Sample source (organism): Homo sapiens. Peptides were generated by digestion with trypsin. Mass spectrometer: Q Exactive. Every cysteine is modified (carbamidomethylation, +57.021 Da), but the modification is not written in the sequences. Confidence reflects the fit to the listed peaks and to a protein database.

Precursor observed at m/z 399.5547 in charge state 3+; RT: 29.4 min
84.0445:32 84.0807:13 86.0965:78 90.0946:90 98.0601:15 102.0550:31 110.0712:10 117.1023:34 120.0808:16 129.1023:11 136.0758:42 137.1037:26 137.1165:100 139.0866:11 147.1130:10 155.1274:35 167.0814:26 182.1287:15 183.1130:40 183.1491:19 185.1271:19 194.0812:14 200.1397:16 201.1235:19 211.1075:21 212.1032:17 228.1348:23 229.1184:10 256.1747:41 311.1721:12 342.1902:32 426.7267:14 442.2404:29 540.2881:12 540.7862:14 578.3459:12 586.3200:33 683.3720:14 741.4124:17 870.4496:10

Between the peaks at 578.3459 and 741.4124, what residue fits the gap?
It works out to 163.0665, which fits tyrosine (Y) (residue mass 163.0633).

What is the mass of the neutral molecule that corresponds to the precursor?
It is 1195.642 Da, since (m/z − 1.00728) × 3 gives that value.

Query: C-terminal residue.
Residue: lysine (K).

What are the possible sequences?
VQVEYK[Label:13C(6)15N(2)]GETK[Label:13C(6)15N(2)]
Match probability: 0.99

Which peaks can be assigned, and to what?
84.0445 imm. E-H2O, 102.0550 imm. E, 136.0758 imm. Y, 137.1165 y1-H2O, 155.1274 y1, 200.1397 a2, 211.1075 b2-NH3, 228.1348 b2, 256.1747 y2, 426.7267 y7-H2O++, 442.2404 y4, 540.2881 y9-H2O++, 540.7862 y9-NH3++, 578.3459 y5, 741.4124 y6, 870.4496 y7

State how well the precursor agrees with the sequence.
Calc. m/z 399.5546, error +0.3 ppm.

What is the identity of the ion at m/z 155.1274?
Assignment for m/z 155.1274: y1, i.e. the last residue (K), charge 1+.

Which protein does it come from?
Heat shock-related 70 kDa protein 2 (HSPA2, P54652), residues 104 to 113; the same sequence is also encoded elsewhere (other genes: 1).

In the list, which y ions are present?
y1, y2, y4, y5, y6 and y7.